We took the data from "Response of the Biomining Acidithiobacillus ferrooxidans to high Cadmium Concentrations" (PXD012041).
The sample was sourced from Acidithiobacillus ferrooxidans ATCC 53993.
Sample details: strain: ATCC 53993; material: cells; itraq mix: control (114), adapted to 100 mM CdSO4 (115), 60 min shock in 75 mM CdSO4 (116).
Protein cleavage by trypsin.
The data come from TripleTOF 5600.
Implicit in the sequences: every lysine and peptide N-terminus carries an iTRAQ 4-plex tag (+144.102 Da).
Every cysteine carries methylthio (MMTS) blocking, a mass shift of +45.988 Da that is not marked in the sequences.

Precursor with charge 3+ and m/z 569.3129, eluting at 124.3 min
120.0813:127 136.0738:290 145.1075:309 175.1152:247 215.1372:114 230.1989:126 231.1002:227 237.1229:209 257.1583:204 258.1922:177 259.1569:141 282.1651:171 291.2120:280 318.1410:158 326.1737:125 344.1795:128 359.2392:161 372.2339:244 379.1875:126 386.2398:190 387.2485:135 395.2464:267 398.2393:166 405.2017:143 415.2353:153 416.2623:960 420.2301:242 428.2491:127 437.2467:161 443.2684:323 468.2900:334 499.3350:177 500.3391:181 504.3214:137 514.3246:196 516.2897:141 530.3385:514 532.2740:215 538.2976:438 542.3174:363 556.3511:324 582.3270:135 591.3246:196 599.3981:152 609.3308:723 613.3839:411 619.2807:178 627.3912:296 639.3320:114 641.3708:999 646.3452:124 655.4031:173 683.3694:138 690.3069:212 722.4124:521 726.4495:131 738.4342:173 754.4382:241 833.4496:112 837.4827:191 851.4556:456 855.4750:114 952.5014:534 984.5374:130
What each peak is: y1 175.1152, y3 437.2467, y4 538.2976, y5 609.3308, y6 722.4124, y7 851.4556, y8 952.5014, b1 258.1922, b2 359.2392, b3 416.2623, b5 641.3708, b8 984.5374, y2-NH3 257.1583, y5-H2O 591.3246, y7-H2O 833.4496, b7-H2O 837.4827, a1 230.1989, int IT 215.1372, int ITE 344.1795, immonium Y 136.0738, intact tag 145.1075
Plausible peptides:
* LTGPQITELATYVR	0.99
Modified residues: only the fixed ones
Molecular formula: C74[13C]3H128N19[15N]O23
Calculated monoisotopic mass: 1704.9532 Da
Error: -21.3 ppm
Backbone bonds with an ion: 11 of 13
Taxon: Acidithiobacillus ferrooxidans
Measured neutral mass: 1704.917 Da
Residues the ladder does not order: P4-Q5, Y12-V13
Further peaks fit a co-eluting peptide: NLALAYLIAGEGNSR (3+), giving b2 372.2339, b3 443.2684, b4 556.3511, b5 627.3912, y7 690.3069